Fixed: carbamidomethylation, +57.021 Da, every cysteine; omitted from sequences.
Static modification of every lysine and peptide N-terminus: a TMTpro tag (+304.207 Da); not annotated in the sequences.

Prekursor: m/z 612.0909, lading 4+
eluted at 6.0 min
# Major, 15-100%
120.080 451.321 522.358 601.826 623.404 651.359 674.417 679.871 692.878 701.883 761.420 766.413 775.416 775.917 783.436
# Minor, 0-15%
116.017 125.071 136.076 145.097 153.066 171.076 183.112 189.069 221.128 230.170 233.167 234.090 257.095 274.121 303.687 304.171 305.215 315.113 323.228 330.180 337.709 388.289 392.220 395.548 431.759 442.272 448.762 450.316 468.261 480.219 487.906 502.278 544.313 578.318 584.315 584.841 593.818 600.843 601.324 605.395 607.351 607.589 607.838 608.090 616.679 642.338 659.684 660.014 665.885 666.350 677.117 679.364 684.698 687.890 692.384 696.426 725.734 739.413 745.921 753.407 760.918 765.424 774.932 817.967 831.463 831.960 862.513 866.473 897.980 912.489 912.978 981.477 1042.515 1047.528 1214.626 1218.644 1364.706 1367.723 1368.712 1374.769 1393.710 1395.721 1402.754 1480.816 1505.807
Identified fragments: y1 +K 451.321 | y2 +A 522.358 | y3 +T 623.404 | y4 +C 783.436 | y4++ 392.220 | y5++ +I 448.762 | y9++ 679.871 | b5 862.513 | b5++ 431.759 | b8++ +PGA 544.313 | b9++ +D 601.826 | b10++ +V 651.359 | b11 +T 1402.754 | b11++ 701.883 | b12++ +F 775.416 | b13++ +I 831.960 | y3-H2O 605.395 | y4-H2O 765.424 | y4-NH3 766.413 | b11-H2O++ 692.878 | a11 1374.769 | precursor-H2O++++ 607.589 | precursor-NH3++++ 607.838 | internal IC 274.121 | immonium F 120.080 | cleaved tag 305.215 | precursor-NH3++++ M+1 608.090 | b12++ M+1 775.917
ID: SQSVRPGADVTFICTAK (prob. 99%)
Chemical formula: C94[13C]14H179N25[15N]4O32S
Theoretical neutral mass: 2444.3343 Da
Precursor error: +0.1 ppm
Matched intensity: 71%
Bonds covered: 10 of 16
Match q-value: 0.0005
Organism: Homo sapiens
Measured neutral mass: 2444.334 Da
Order taken from the database: S1-R5, P6-A8

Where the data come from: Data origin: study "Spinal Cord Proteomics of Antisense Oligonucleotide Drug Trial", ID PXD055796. The sample under study is from Homo sapiens. The sample: run type: fraction series; material: spinal cord tissue; extract: high-pH reversed-phase peptide fraction; fraction: 06. Protease: trypsin. Which instrument and fragmentation? Orbitrap Astral and HCD.